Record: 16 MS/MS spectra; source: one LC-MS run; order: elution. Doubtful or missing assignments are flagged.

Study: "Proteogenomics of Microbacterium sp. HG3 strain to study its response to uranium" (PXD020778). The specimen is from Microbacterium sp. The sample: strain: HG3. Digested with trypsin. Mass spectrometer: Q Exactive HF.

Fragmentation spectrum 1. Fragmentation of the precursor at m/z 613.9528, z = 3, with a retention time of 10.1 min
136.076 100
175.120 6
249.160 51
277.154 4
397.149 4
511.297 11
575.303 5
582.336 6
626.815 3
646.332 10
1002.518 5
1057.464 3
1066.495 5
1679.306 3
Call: YLDSGHTGPEHAGPVM[+15.9949]R
ID confidence: 90%
Alternatives: n/a
Identified fragments: Y immonium (136.076), y1 (175.120), a2 (249.160), b2 (277.154), DSGH internal (397.149), y5-CH4SO (511.297), y5 (575.303), y6-CH4SO (582.336), y6 (646.332), y10-CH4SO (1002.518), b10 (1057.464), y10 (1066.495)

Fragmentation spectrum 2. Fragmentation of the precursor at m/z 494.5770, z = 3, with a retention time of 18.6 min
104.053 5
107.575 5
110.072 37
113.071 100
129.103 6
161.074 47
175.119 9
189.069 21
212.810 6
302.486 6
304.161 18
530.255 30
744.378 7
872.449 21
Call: GMVGQHGALTPEER
ID confidence: 90%
Alternatives: n/a
Identified fragments: M immonium (104.053), H immonium (110.072), a2 (161.074), y1 (175.119), b2 (189.069), y2 (304.161), y4 (530.255), y6 (744.378), y8 (872.449)

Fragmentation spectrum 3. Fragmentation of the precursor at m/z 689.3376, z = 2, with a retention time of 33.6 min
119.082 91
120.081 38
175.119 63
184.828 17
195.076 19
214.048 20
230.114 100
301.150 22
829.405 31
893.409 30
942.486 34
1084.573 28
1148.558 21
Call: TQAALLEAM[+15.9949]EER
ID confidence: 90%
Alternatives: n/a
Identified fragments: y1 (175.119), b2 (230.114), b3 (301.150), y7-CH4SO (829.405), y7 (893.409), y8-CH4SO (942.486), y10 (1148.558)

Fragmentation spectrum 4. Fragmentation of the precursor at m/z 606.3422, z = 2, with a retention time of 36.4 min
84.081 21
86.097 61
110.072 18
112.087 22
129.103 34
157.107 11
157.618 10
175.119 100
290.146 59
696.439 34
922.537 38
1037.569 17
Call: RIAELLPEDR
ID confidence: 90%
Alternatives: n/a
Identified fragments: L/I immonium (86.097), R-NH3 immonium (112.087), y1-H2O (157.107), y1 (175.119), y2 (290.146), b6 (696.439), b8 (922.537), b9 (1037.569)

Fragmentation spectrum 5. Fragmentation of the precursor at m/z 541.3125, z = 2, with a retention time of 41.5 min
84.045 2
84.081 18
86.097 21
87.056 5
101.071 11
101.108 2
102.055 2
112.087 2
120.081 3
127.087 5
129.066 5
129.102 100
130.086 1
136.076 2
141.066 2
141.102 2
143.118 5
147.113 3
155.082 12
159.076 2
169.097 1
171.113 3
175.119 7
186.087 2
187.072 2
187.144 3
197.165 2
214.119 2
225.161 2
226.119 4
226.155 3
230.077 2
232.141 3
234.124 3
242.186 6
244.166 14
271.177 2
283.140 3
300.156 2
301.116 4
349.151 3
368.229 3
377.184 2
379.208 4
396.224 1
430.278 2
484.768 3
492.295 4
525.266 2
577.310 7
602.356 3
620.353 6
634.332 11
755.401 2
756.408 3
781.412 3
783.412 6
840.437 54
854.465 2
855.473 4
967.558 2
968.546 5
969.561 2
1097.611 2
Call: LKGYQLFGR
ID confidence: 99%
Alternatives: n/a
Identified fragments: Q-NH3 immonium (84.045), K-NH3 immonium (84.081), L/I immonium (86.097), Q immonium (101.071), K immonium (101.108), R-NH3 immonium (112.087), F immonium (120.081), Y immonium (136.076), y1 (175.119), b2-NH3 (225.161), y2 (232.141), b2 (242.186), GYQ internal (349.151), y3 (379.208), y8^2 (484.768), y4 (492.295), y5 (620.353), y6 (783.412), y7 (840.437), y8 (968.546)
Looks chimeric with: GAPGAGLELVERPEPK (3+, m/z 540.63): b2 (129.066), y1 (147.113), b3 (226.119), y2 (244.166), b4 (283.140), y6 (755.401), y8 (967.558)

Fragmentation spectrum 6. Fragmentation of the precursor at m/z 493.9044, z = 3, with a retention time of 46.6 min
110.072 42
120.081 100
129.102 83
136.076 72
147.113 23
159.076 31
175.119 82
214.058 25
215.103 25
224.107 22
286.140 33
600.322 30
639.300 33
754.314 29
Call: VDALQGAADAYEEK
ID confidence: 90%
Alternatives: n/a
Identified fragments: y1-H2O (129.102), Y immonium (136.076), y1 (147.113), b2 (215.103), b3 (286.140), y5 (639.300)

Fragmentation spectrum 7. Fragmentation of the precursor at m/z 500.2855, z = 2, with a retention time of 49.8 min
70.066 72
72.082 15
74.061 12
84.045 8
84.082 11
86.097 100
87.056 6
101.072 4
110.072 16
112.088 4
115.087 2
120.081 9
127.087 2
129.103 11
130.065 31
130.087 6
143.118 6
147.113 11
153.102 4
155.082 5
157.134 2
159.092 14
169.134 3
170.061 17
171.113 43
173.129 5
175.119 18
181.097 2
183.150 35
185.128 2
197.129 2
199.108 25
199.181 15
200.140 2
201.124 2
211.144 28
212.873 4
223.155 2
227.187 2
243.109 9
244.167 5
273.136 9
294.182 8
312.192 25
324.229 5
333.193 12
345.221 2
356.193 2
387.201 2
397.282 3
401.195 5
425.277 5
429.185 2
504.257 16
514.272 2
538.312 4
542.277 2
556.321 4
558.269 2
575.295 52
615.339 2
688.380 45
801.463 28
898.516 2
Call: TPLIAGNWK
ID confidence: 99%
Alternatives: n/a
Identified fragments: P immonium (70.066), a1 (74.061), K-NH3 immonium (84.082), L/I immonium (86.097), N immonium (87.056), y1-H2O (129.103), y1-NH3 (130.087), y1 (147.113), IA-CO internal (157.134), W immonium (159.092), a2 (171.113), b2-H2O (181.097), PL-CO internal (183.150), IA internal (185.128), b2 (199.108), PL internal (211.144), AGN internal (243.109), b3-H2O (294.182), b3 (312.192), PLI internal (324.229), y2 (333.193), IAGN internal (356.193), a4 (397.282), b4 (425.277), y4 (504.257), y5-NH3 (558.269), y5 (575.295), y6 (688.380), y7 (801.463), y8 (898.516)

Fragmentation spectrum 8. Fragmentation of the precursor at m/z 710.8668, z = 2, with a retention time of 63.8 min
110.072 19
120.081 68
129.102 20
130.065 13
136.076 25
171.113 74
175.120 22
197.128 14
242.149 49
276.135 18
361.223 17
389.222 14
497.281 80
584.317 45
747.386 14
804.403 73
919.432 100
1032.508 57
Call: LGAFLDGYSPPQR
ID confidence: 99%
Alternatives: n/a
Identified fragments: F immonium (120.081), Y immonium (136.076), b2 (171.113), y1 (175.120), b3 (242.149), GAF internal (276.135), a4 (361.223), b4 (389.222), y4 (497.281), y5 (584.317), y6 (747.386), y7 (804.403), y8 (919.432), y9 (1032.508)

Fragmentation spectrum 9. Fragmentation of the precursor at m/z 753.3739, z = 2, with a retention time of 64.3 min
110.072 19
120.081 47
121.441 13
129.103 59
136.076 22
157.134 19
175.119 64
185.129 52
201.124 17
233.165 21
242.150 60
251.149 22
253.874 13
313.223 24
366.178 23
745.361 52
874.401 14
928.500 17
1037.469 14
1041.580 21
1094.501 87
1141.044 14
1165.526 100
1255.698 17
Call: LAGVAGYEGPFGPDR
ID confidence: 99%
Alternatives: n/a
Identified fragments: F immonium (120.081), Y immonium (136.076), a2 (157.134), y1 (175.119), b2 (185.129), b3 (242.150), y7 (745.361), y8 (874.401), y9 (1037.469), y10 (1094.501), y11 (1165.526)

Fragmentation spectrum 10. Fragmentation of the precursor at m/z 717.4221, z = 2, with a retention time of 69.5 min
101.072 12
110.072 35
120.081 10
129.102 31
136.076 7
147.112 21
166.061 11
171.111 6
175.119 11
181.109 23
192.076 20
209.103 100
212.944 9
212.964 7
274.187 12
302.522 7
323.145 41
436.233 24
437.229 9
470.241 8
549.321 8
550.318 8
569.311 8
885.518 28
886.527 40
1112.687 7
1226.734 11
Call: AHNLLPMLQVAVK
ID confidence: 90%
Alternatives: n/a
Identified fragments: Q immonium (101.072), H immonium (110.072), y1-H2O (129.102), y1 (147.112), VA internal (171.111), a2 (181.109), b2 (209.103), b3 (323.145), b4 (436.233), b8-NH3^2 (437.229), PMLQ internal (470.241), b5 (549.321), b10-H2O^2 (550.318), PMLQV internal (569.311), y8 (885.518)

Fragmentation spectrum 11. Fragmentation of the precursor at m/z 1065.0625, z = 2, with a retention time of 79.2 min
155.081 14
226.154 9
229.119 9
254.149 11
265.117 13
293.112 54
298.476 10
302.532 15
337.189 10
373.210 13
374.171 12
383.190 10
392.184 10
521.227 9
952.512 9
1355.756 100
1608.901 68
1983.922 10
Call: EYVEPGVPMLVLETAKPEK
ID confidence: 90%
Alternatives: n/a
Identified fragments: PG internal (155.081), KP internal (226.154), VE internal (229.119), PGV internal (254.149), a2 (265.117), b2 (293.112), y3 (373.210), b3-H2O (374.171), b3 (392.184), b4 (521.227), y12 (1355.756), y15 (1608.901)

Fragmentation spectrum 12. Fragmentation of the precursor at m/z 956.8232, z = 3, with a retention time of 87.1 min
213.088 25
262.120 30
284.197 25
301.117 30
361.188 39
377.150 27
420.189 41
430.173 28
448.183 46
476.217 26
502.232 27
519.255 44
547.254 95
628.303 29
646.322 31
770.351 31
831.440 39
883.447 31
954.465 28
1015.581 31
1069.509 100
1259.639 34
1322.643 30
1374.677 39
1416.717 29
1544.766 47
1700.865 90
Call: ADGGFVVPTGPGLGVAVDEDAIKEYVRH
ID confidence: 90%
Alternatives: n/a
Identified fragments: GGF internal (262.120), b4 (301.117), GGFV internal (361.188), DGGF internal (377.150), a5 (420.189), b5-H2O (430.173), b5 (448.183), a6 (519.255), b6 (547.254), b7-H2O (628.303), b7 (646.322), y6 (831.440), b10-H2O (883.447), y8 (1015.581), y10 (1259.639), y11 (1374.677), y13 (1544.766), y15 (1700.865)

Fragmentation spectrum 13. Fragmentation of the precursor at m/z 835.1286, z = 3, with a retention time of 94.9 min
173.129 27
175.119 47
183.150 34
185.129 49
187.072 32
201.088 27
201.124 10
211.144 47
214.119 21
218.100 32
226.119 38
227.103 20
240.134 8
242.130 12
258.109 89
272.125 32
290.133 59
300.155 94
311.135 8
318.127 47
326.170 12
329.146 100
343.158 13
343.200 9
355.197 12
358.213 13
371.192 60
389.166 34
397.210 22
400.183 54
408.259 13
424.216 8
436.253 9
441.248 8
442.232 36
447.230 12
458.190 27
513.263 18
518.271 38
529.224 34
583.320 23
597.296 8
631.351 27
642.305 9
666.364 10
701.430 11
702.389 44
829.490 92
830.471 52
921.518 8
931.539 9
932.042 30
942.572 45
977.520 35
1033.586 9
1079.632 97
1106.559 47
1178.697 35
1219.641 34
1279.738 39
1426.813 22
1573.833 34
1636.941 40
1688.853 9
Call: AIDAAAEPGAPLFTVHLGAGALTLAR
ID confidence: 99%
Alternatives: n/a
Identified fragments: y1 (175.119), b2 (185.129), AAA internal (214.119), PGA internal (226.119), DAA internal (258.109), AAE internal (272.125), b3 (300.155), DAAA internal (329.146), AAAE internal (343.158), a4 (343.200), PLF internal (358.213), b4 (371.192), b5-H2O (424.216), PGAPL internal (436.253), b5 (442.232), b6 (513.263), PGAPLF internal (583.320), b7 (642.305), y7 (701.430), y9 (829.490), y19^2 (931.539), y10 (942.572), y11 (1079.632), y12 (1178.697), y13 (1279.738), y14 (1426.813), y16 (1636.941)
Looks chimeric with: WMAASLGVDPEKIEFQAIASANR (3+, m/z 835.42): b2 (318.127), b3 (389.166), y4 (447.230), y5 (518.271), y6 (631.351), y7 (702.389), y9 (977.520), y10 (1106.559), y11 (1219.641), y14 (1573.833), y15 (1688.853)

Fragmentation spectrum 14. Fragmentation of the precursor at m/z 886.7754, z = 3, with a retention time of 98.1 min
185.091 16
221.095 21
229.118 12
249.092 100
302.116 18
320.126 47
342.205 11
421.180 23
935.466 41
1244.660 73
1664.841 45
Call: M[+15.9949]TAEGFDLLPGEHPIVPVMFGDAAK
ID confidence: 60%
Alternatives: n/a
Identified fragments: b2-CH4SO (185.091), a2 (221.095), DL internal (229.118), b2 (249.092), b3-H2O (302.116), b3 (320.126), PGEH internal (421.180), y9 (935.466), y12 (1244.660), y16 (1664.841)

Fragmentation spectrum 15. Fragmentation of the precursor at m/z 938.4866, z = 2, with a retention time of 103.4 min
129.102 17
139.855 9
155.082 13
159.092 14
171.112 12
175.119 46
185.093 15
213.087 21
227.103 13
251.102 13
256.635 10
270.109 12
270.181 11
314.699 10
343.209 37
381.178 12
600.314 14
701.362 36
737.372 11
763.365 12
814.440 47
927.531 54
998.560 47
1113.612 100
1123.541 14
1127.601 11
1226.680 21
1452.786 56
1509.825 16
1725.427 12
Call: DPGPGPEIWLLTGAEPAR
ID confidence: 99%
Alternatives: n/a
Identified fragments: PG internal (155.082), W immonium (159.092), y1 (175.119), a2 (185.093), b2 (213.087), PE internal (227.103), b3 (270.109), y3 (343.209), PGPE internal (381.178), y6 (600.314), y7 (701.362), b8 (763.365), y8 (814.440), y9 (927.531), y10 (1113.612), y11 (1226.680), y13 (1452.786), y14 (1509.825)

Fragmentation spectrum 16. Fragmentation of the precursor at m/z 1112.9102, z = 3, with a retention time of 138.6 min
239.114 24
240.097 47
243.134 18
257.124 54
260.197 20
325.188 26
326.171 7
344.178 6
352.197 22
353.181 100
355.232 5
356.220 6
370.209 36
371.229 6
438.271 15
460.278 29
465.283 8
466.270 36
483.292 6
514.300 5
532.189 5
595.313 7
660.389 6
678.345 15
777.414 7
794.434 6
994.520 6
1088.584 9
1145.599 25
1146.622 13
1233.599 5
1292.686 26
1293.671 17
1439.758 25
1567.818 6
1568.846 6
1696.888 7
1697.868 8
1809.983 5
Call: QQLLETVAETDDALLEKFFGGEELTVAEIK
ID confidence: 90%
Alternatives: n/a
Identified fragments: b2-H2O (239.114), b2-NH3 (240.097), LE internal (243.134), b2 (257.124), y2 (260.197), b3-H2O (352.197), b3-NH3 (353.181), QLL internal (355.232), LLE internal (356.220), b3 (370.209), y3-H2O (371.229), y4 (460.278), b4-H2O (465.283), b4-NH3 (466.270), b4 (483.292), b5-NH3 (595.313), y6 (660.389), b7-H2O (794.434), b9-H2O (994.520), y10 (1088.584), y11 (1145.599), y12 (1292.686), y13 (1439.758), y14 (1567.818), y15 (1696.888), y16 (1809.983)